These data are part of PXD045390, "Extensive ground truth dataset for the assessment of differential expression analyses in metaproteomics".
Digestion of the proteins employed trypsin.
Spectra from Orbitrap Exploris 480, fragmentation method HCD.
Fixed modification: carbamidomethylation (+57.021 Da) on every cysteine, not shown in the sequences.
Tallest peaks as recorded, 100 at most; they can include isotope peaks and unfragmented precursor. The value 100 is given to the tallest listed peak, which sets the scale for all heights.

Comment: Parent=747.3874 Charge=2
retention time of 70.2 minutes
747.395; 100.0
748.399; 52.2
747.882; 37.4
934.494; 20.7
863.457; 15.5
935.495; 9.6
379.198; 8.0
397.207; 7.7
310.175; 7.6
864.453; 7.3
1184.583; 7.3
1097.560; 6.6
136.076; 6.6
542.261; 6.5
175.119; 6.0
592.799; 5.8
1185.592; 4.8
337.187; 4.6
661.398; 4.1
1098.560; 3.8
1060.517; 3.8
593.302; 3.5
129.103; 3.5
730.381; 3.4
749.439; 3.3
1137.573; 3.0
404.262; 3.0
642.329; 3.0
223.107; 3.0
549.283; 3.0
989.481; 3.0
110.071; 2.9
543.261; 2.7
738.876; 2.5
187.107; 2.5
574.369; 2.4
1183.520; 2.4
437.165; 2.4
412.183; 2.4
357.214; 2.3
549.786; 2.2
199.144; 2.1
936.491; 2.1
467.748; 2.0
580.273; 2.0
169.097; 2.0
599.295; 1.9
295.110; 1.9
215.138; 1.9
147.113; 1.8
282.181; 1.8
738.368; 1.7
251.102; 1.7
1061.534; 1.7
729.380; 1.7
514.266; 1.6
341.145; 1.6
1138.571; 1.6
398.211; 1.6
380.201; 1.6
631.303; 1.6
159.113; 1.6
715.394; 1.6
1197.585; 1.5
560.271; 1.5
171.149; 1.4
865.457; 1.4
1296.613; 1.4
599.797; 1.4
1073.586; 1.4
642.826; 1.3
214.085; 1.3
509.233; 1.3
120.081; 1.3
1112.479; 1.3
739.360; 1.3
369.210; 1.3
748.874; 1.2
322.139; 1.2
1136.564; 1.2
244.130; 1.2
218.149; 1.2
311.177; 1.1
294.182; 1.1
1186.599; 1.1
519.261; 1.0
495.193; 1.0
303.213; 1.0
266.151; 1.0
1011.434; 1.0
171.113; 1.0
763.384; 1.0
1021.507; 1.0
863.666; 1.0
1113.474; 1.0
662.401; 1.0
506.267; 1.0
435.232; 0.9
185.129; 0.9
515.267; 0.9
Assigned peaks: y1 +R at 175.119; y2 +K at 303.213; y3 +T at 404.262; y5 +GI at 574.369; y6 +S at 661.398; y8 +DS at 863.457; y9 +A at 934.494; y9 2+ at 467.748; y10 +Y at 1097.560; y10 2+ at 549.283; y11 +S at 1184.583; y11 2+ at 592.799; y12 2+ +V at 642.329; b3 +(pyro)-QVV at 310.175; b4 +S at 397.207; b5 +Y at 560.271; b6 +A at 631.303; b4-H2O at 379.198; b5-H2O at 542.261; a3 at 282.181; a4 at 369.210; parent-H2O 2+ at 738.368; parent-NH3 2+ at 738.876; internal-VS-CO at 159.113; internal-VS-H2O at 169.097; internal-GI at 171.113; internal-VV-CO at 171.149; internal-VS at 187.107; internal-VV at 199.144; internal-IT at 215.138; internal-SY-CO at 223.107; internal-SY at 251.102; internal-SYA at 322.139; internal-SYAD at 437.165; immonium Y at 136.076; b3 iso1 at 311.177; b4-H2O iso1 at 380.201; b4 iso1 at 398.211; b5-H2O iso1 at 543.261; y10 2+ iso1 at 549.786; y11 2+ iso1 at 593.302; y12 2+ iso1 at 642.826; y6 iso1 at 662.401; y8 iso1 at 864.453; y8 iso2 at 865.457; y9 iso1 at 935.495; y9 iso2 at 936.491; y10 iso1 at 1098.560; y11 iso1 at 1185.592; y11 iso2 at 1186.599
Rank 1: (pyro)-QVVSYADSSGITKR
Probability: 0.99
Alternatives: none close
Mods: cyclisation to pyroglutamate on the N-terminus; Error: +5.4 ppm; Explained intensity: 42%; Backbone bonds with an ion: 10 of 13; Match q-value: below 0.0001; Order not shown by the fragments: Q1-V2, D7-S8, G10-I11